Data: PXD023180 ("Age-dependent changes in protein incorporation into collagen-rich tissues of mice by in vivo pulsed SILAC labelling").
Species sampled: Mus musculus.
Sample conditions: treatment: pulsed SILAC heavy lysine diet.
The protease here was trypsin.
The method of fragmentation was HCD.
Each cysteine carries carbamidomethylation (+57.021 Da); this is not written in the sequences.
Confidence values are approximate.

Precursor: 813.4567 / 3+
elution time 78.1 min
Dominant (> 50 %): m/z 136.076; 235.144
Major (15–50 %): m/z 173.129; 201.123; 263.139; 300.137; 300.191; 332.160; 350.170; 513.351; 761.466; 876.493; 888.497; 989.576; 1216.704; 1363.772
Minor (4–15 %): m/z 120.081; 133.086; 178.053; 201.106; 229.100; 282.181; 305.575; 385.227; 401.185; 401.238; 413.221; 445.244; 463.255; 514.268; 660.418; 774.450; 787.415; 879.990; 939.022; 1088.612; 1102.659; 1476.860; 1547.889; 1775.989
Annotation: {"immonium F": 120.081, "immonium Y": 136.076, "SL-CO internal": 173.129, "PM-CO internal": 201.106, "SL internal": 201.123, "PM internal": 229.100, "a2": 235.144, "b2": 263.139, "VSL-H2O internal": 282.181, "PMA internal": 300.137, "VSL internal": 300.191, "b3-H2O": 332.160, "b3": 350.170, "TPMA internal": 401.185, "SLVT internal": 401.238, "PMAL internal": 413.221, "b4-H2O": 445.244, "b4": 463.255, "y4": 513.351, "y5": 660.418, "y6": 761.466, "y13^2+": 774.450, "y7": 876.493, "y15-NH3^2+": 879.990, "y15^2+": 888.497, "y16^2+": 939.022, "y8": 989.576, "y19^2+": 1088.612, "y9": 1102.659, "y10": 1216.704, "y11": 1363.772, "y12": 1476.860, "y13": 1547.889, "y15": 1775.989}
Peptide call: YVSLVTPMALFNLIDTFPLRK 99%
Modifications: none; Formula: C116H184N26O29S; Theoretical neutral mass: 2437.3443 Da; Share of listed intensity explained: 94%; Backbone bonds with an ion: 15 of 20; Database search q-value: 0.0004; Protein: Sushi-repeat-containing protein SRPX (Srpx, Q9R0M3); Position in protein: 429-449; Observed mass: 2437.348 Da; Stretches of unproven order: Y1-V2, P7-M8, P18-K21